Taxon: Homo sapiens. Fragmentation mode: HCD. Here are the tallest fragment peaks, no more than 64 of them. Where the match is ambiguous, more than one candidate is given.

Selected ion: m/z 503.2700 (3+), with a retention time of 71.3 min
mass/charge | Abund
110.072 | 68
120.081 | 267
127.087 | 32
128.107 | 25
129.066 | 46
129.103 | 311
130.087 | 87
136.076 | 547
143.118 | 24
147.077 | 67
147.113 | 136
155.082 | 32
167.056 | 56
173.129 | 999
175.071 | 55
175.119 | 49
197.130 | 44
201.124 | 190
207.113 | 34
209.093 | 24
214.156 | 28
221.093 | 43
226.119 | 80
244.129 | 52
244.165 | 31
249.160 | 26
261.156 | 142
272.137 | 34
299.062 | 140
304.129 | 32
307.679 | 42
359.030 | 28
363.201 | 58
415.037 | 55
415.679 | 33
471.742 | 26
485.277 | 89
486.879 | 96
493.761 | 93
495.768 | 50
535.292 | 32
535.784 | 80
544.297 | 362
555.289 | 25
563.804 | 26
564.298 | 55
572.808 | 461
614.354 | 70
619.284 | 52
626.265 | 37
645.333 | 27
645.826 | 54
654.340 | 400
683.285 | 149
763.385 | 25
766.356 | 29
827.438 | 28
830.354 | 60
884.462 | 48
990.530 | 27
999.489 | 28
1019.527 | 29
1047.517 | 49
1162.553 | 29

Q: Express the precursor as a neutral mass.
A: In daltons, 1506.788, from (m/z − 1.00728) × 3.

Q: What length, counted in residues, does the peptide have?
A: The peptide has 14 residues.

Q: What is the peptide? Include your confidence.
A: SLYGPGTNRTTVNK
Assignment confidence: 0.99

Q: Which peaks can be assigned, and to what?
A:
147.113  y1
261.156  y2
990.530  y9
495.768  y9^2
544.297  y10^2
572.808  y11^2
654.340  y12^2
201.124  b2
1047.517  b10
129.103  y1-H2O
130.087  y1-NH3
244.129  y2-NH3
535.292  y10-H2O^2
535.784  y10-NH3^2
563.804  y11-H2O^2
564.298  y11-NH3^2
645.333  y12-H2O^2
645.826  y12-NH3^2
173.129  a2
1019.527  a10
127.087  GP-CO internal
155.082  GP internal
221.093  YG internal
136.076  Imm-Y

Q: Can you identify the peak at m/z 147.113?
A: At m/z 147.113 the ion is y1, which denotes the last residue (K), charge 1+.